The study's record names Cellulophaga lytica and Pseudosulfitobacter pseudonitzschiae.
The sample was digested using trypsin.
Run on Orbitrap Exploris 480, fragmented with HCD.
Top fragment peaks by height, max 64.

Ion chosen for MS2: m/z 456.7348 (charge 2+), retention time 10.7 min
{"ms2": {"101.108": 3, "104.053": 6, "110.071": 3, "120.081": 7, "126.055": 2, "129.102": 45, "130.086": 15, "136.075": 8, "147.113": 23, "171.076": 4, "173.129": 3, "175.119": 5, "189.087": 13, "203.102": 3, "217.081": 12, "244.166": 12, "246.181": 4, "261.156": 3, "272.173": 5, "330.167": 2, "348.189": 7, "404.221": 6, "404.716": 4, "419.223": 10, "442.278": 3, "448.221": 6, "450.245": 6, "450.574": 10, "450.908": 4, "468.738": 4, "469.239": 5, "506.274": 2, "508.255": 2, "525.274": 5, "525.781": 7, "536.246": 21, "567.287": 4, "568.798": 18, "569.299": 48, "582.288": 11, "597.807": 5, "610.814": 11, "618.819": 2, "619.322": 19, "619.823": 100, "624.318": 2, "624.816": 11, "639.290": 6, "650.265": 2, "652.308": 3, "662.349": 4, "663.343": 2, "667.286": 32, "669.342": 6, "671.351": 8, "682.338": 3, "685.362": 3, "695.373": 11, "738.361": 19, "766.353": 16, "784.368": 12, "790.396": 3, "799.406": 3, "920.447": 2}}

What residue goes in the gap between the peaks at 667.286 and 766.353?
The observed gap, 99.067, agrees with the residue mass of valine (V), 99.068.

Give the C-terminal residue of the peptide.
Lysine (K)

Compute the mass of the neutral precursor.
The expression (m/z − 1.00728) × 2 evaluates to 911.455 Da.

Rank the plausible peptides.
RSYEMVK 95%

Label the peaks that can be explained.
y1-H2O: 129.10
b5: 667.29
y1: 147.11
b4: 536.25
a6: 738.36
b6: 766.35
y1-NH3: 130.09
imm(Y): 136.08
a5: 639.29
imm(M): 104.05
prec-NH3++: 448.22
y2: 246.18
imm(K): 101.11
a4: 508.26
b5-NH3: 650.27

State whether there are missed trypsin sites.
The chain stayed uncut after R1, which makes 1.